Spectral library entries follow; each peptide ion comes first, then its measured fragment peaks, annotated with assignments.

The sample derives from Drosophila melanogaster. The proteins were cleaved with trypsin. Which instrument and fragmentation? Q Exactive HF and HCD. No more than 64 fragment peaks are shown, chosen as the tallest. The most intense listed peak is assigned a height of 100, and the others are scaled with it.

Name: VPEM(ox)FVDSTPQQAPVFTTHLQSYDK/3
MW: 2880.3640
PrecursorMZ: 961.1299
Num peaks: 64
198.125 5 int PQ-CO
219.664 16
219.691 10
226.119 33 int PQ
227.101 3 int PE
243.146 14
244.129 3 y2-H2O
262.139 6 y2
326.172 3 b3
337.150 8
344.194 3
354.177 36 int PQQ
374.137 12 int PEM(ox)
425.213 16 int PQQA
473.204 3 b4
512.235 7 y4
521.207 6 int PEM(ox)F
556.280 3 b5-CH4SO
592.282 8 a5
620.279 22 b5
620.808 8
640.296 3 y5
683.352 3 int PVFTTH
688.314 7
718.366 21 y12++
719.358 13
720.351 3
723.835 6
735.299 20 int PEM(ox)FVD
753.376 10 y6
796.432 8
809.393 3 y14-NH3++
812.362 7
822.333 3
834.372 14 b7
841.383 3
890.444 16 y7
905.382 8
922.443 5
923.397 8
924.493 3
929.440 3
930.476 12 y16++
931.450 3
940.426 5
978.427 3
986.427 11
991.484 13 y8
1004.440 29 b9-H2O
1022.451 18 b9
1092.531 17 y9
1204.642 7
1205.640 7
1239.600 25 y10
1247.576 8 b11
1289.623 9
1338.667 8 y11
1339.666 8 y11 isotope
1417.702 8 y12-H2O
1435.317 3
1435.726 100 y12
1506.771 16 y13
1507.755 13
1718.163 3
How sure: highly likely, 95%

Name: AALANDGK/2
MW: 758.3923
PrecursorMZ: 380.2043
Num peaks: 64
53.196 4
53.199 2
55.055 2
55.222 2
70.066 7
72.082 35
74.061 4
84.045 10
84.082 23 imm. K-NH3
86.097 100 imm. L/I
88.040 4 imm. D
101.072 4
102.056 5
102.092 2
110.072 10
115.087 64 a2
127.051 4
129.067 2
129.103 18 y1-H2O
130.087 9 y1-NH3
136.076 4
143.082 34 b2
143.119 5
147.113 14 y1
149.025 2
153.103 4
156.078 2
157.135 20 int AL-CO
158.094 2
166.087 5
173.130 2
175.120 12
183.113 3
185.129 11 int AL
186.126 4 y2-H2O
187.073 2
197.130 2
204.135 26 y2
211.145 4
218.152 2
230.080 2 int ND
235.084 2
237.125 5
253.094 33
256.166 2 b3
266.161 2
288.204 2
290.147 2
301.116 4 int AND
302.765 2
309.168 5 y6++
319.163 12 y3
331.235 2
346.116 5
359.242 5
363.143 6
364.126 5
367.201 4
371.151 2
414.200 4 int LAND
416.179 2 y4-NH3
433.206 15 y4
504.242 33 y5
617.328 13 y6
How sure: almost certain, 99%

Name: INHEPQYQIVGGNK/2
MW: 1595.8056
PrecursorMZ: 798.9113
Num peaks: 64
110.072 26 imm. H
119.443 2
126.212 3
129.103 14 y1-H2O
130.087 3 y1-NH3
136.076 11 imm. Y
147.113 7 y1
154.247 3
218.863 23
218.890 22
226.119 7 int PQ
235.081 2
239.114 4 int HE-CO
244.130 3 y2-NH3
245.076 4
249.099 9 int HE-H2O
252.109 10 int NH
261.156 3 y2
267.110 30 int HE
279.097 7
280.103 7
292.131 2 int QY
303.213 4
318.176 3 y3
347.185 8 b3-H2O
348.167 11 b3-NH3
364.124 2
365.194 43 b3
375.200 28 y4
381.151 8 int NHE
408.139 4
409.146 10
432.264 2
440.273 7
449.216 8
459.199 2
466.242 7 a4
474.266 14 y5
475.780 4
476.224 3 b4-H2O
477.210 14 b4-NH3
494.236 37 b4
517.242 12 int PQYQ
519.174 4
531.297 3
539.342 11
540.301 4
587.351 10 y6
630.324 11 int PQYQI
685.349 12 y12++
729.393 9 int PQYQIV
742.368 4 y13++
781.388 4
790.385 8
806.499 11
863.520 11
878.475 10 y8
950.554 11
1001.499 3
1010.464 4 b8
1086.560 9 y10-NH3
1103.587 100 y10
1232.628 13 y11
1369.675 3 y12
How sure: almost certain, 99%